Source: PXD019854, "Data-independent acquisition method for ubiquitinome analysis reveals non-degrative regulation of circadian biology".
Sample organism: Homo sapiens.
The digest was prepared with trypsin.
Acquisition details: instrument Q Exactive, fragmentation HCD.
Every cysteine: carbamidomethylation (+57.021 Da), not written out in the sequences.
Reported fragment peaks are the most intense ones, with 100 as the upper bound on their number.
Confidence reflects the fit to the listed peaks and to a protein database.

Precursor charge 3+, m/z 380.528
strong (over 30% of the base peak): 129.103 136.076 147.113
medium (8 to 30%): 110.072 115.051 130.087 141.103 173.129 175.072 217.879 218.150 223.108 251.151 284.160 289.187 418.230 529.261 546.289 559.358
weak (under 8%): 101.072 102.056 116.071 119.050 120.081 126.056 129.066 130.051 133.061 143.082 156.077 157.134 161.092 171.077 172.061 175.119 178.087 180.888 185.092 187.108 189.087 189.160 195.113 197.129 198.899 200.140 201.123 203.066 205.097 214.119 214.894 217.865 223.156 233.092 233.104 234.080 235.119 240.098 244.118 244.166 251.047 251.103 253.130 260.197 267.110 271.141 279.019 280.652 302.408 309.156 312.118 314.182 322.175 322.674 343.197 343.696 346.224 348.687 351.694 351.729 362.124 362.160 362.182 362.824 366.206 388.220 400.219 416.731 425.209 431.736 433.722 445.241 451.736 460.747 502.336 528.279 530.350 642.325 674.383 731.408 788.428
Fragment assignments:
y1+: 147.113
y2+: 218.150
y3+: 289.187
y4+: 418.230
y5+: 546.289
y6+: 788.428
y7++: 445.241
b2+: 251.103
y1-H2O+: 129.103
y1-NH3+: 130.087
y2-H2O+: 200.140
y2-NH3+: 201.123
y4-H2O+: 400.219
y5-H2O+: 528.279
y5-NH3+: 529.261
b2-H2O+: 233.092
a2+: 223.108
Q immonium: 101.072
E immonium: 102.056
Y immonium: 136.076
Top candidate: YSTK(+114.04)QEAAK (confidence 99%)
Molecular formula: C48H78N14O18
Backbone bonds with an ion: 7 of 8
Organism: Homo sapiens
Observed mass: 1138.562 Da